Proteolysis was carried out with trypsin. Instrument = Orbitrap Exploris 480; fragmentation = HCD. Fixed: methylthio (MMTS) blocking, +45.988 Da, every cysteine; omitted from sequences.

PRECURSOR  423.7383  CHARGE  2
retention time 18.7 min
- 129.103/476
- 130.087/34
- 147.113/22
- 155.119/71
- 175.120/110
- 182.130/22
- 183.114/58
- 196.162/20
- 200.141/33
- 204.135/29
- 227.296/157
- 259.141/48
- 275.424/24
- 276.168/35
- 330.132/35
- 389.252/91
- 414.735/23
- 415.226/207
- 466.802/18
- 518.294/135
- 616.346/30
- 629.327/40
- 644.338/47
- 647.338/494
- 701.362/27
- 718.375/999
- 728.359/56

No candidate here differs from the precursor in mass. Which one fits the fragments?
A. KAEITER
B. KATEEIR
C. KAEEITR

C fits best.

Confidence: near certain
Peaks accounted for:
y6 718.38
y5 647.34
precursor-NH3^2 415.23
y4 518.29
y1 175.12
y3 389.25
b2-NH3 183.11
y2-NH3 259.14
y5-H2O 629.33
int. AEE 330.13
y2 276.17
b2 200.14
precursor-H2O^2 414.74
b2-H2O 182.13